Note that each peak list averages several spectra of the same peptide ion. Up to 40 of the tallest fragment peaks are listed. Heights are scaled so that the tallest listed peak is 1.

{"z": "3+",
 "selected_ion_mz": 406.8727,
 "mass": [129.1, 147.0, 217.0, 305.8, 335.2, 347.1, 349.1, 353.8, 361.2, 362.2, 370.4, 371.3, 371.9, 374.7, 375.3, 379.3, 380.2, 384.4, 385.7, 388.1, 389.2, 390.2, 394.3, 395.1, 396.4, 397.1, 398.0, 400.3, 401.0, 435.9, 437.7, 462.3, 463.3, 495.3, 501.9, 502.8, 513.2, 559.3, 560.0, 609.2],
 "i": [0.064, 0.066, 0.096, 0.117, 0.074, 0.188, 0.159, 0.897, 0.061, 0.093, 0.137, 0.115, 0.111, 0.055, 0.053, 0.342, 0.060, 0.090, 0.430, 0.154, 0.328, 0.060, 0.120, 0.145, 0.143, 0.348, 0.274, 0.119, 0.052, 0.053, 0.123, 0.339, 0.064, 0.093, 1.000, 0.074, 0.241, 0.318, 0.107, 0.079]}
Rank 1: TDKPAPM(+15.99)ISDK
Assignment confidence: 99%
Alternative assignments: none
Chemical formula: C51H87N13O19S
Backbone bonds with an ion: 9 of 10
Protein: Ribonucleoside-diphosphate reductase large chain (cdc22, P36602)
Residues: 109-119
Species: Schizosaccharomyces pombe
Residues whose order the peaks leave open: S9-D10
Labelled peaks: 129.1 y1-H2O, 147.0 y1, 217.0 b2, 305.8 b6++, 349.1 y3, 353.8 y6++, 379.3 b7++, 389.2 y7++, 401.0 p-H2O+++, 435.9 b8++, 437.7 y8++, 462.3 y4, 463.3 y4 M+1, 495.3 b5-H2O, 501.9 y9++, 513.2 b5, 559.3 y10++, 609.2 y5

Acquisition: The specimen is from Schizosaccharomyces pombe. Peptide fragmentation: CID. The fragment scans are low resolution (about ±0.5 m/z).